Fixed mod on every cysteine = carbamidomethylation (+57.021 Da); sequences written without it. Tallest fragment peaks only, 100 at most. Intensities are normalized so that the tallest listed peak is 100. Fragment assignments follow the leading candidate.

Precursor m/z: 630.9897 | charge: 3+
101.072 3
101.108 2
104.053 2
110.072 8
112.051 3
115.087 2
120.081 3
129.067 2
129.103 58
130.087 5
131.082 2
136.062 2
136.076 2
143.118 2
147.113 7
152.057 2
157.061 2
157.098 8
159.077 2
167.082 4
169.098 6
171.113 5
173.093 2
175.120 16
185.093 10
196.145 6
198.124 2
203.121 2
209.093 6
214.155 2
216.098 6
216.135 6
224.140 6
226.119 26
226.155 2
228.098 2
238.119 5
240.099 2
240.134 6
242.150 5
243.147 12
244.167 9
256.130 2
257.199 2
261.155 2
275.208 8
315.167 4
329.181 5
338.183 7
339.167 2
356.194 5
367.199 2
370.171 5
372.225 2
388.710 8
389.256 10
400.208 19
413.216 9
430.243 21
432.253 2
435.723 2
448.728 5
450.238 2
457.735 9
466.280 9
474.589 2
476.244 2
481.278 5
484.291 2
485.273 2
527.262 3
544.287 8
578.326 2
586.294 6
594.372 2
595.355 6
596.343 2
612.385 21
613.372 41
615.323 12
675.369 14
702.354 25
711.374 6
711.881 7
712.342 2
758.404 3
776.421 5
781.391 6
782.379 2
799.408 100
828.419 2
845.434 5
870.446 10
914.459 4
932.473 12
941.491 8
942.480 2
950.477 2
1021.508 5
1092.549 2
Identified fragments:
* 101.108 = a1
* 131.082 = internal SA-28
* 157.098 = internal PS-28
* 159.077 = internal SA
* 167.082 = internal PS-18
* 169.098 = internal AP
* 173.093 = internal TA
* 175.120 = y1
* 185.093 = internal PS
* 238.119 = internal APS-18
* 240.134 = internal AAP
* 256.130 = internal APS
* 329.181 = b7-18^2+
* 338.183 = b7^2+
* 370.171 = internal PSAN
* 388.710 = b8^2+
* 400.208 = y8^2+
* 413.216 = y4-17
* 430.243 = y4
* 435.723 = y9^2+
* 485.273 = b5-18
* 527.262 = y5-17
* 544.287 = y5
* 586.294 = b13-18^2+
* 615.323 = y6
* 675.369 = b7
* 702.354 = y7
* 758.404 = b8-18
* 776.421 = b8
* 781.391 = y8-18
* 782.379 = y8-17
* 799.408 = y8
* 845.434 = b9-18
* 870.446 = y9
* 932.473 = b10-18
* 941.491 = y10
* 950.477 = b10
* 1021.508 = b11
* 1092.549 = b12
Putative peptide: KLSSSTATSSAAPSANPSAR, very high, 99%
Chemical formula: C76H131N25O31
Theoretical neutral mass: 1889.9443 Da
Precursor error: +1.6 ppm
Share of listed intensity explained: 50%
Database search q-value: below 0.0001
Taxon: Neurospora crassa
Residues the ladder does not order: K1-A7, P17-A19

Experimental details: Sample: Neurospora crassa. The sample: strain: FGSC 2489; genotype: wild type; medium: Vogel's salts, pre-grown on 2% sucrose; treatment: cellobiose; dose: 0.5%; time: 2 minute. The digest was prepared with trypsin. Instrument used: Q Exactive.